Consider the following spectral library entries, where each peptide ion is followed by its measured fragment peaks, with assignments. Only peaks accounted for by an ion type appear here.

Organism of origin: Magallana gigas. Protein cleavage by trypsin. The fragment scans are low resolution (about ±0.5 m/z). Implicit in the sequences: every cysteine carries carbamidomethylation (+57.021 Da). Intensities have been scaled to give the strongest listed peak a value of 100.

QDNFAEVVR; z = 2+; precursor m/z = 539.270
<pre>
274.2 ... 3 y2+;
373.3 ... 4 y3+;
488.2 ... 5 b4-NH3+;
502.3 ... 6 y4+;
503.5 ... 2 y4+ iso1;
530.0 ... 100 prec-H2O++;
559.2 ... 2 b5-NH3+;
573.3 ... 7 y5+;
688.3 ... 2 b6-NH3+;
817.4 ... 2 y7-NH3+;
834.4 ... 3 y7+
</pre>
ID confidence: confident

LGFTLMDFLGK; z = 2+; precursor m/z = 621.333
<pre>
532.4 ... 22 b5+;
536.3 ... 27 y9++;
579.4 ... 23 y5+;
612.4 ... 100 prec-H2O++;
710.4 ... 81 y6+;
778.6 ... 20 b7+;
823.5 ... 45 y7+;
924.5 ... 37 y8+
</pre>
ID confidence: confident

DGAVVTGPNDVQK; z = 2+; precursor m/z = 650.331
<pre>
244.1 ... 20 b3+;
315.2 ... 8 a4+;
343.2 ... 29 b4+;
442.3 ... 26 b5+;
525.2 ... 17 b6-H2O+;
528.9 ... 26 y10++;
543.2 ... 38 b6+;
582.2 ... 11 b7-H2O+;
600.3 ... 14 b7+;
641.0 ... 60 prec-H2O++;
700.3 ... 29 y6+;
701.4 ... 6 y6+ iso1;
757.3 ... 78 y7+;
758.4 ... 21 y7+ iso1;
858.4 ... 100 y8+;
859.4 ... 22 y8+ iso1;
957.4 ... 63 y9+;
958.4 ... 20 y9+ iso1;
1153.5 ... 10 b12+
</pre>
ID confidence: confident

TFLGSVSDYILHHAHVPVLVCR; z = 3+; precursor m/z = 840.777
<pre>
594.5 ... 5 y10++;
663.1 ... 9 y11++;
719.7 ... 8 y12++;
720.7 ... 18 y19+++;
743.4 ... 35 y6+;
744.4 ... 14 y6+ iso1;
758.3 ... 83 y20+++;
771.6 ... 5 b14++;
776.3 ... 4 y13++;
807.5 ... 11 b8+;
857.6 ... 17 y14++;
880.6 ... 5 b16-H2O++;
889.6 ... 40 b16++;
915.2 ... 19 y15++;
958.6 ... 72 y16++;
979.5 ... 6 y8+;
1007.9 ... 17 y17++;
1044.4 ... 43 b19++;
1050.6 ... 6 y9+;
1051.7 ... 29 y18++;
1071.1 ... 7 y19-H2O++;
1080.3 ... 100 y19++;
1136.8 ... 64 y20++
</pre>
ID confidence: confident

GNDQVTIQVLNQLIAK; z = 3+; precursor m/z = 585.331
<pre>
331.4 ... 25 y3+;
449.9 ... 28 y8++;
478.3 ... 33 b9++;
514.0 ... 98 y9++;
534.9 ... 47 b10++;
570.6 ... 39 y10++;
572.6 ... 41 y5+;
621.1 ... 100 y11++;
670.4 ... 25 y12++;
686.5 ... 92 y6+;
687.5 ... 25 y6+ iso1;
712.5 ... 67 b13++;
728.5 ... 28 b7+;
769.1 ... 93 b14++;
799.6 ... 54 y7+;
804.6 ... 35 b15++;
856.5 ... 28 b8+;
898.6 ... 32 y8+;
955.5 ... 38 b9+
</pre>
ID confidence: confident

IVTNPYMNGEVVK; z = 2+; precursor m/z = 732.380
<pre>
507.3 ... 21 b5-H2O+;
518.9 ... 34 y9++;
531.4 ... 7 y5+;
575.9 ... 12 y10++;
626.2 ... 29 y11++;
645.3 ... 18 y6+;
671.5 ... 11 b6-NH3+;
688.5 ... 7 b6+;
723.3 ... 61 prec-H2O++;
776.5 ... 10 y7+;
939.5 ... 8 y8+;
1036.5 ... 100 y9+;
1037.5 ... 26 y9+ iso1;
1150.6 ... 17 y10+;
1251.6 ... 27 y11+;
1252.6 ... 11 y11+ iso1
</pre>
ID confidence: confident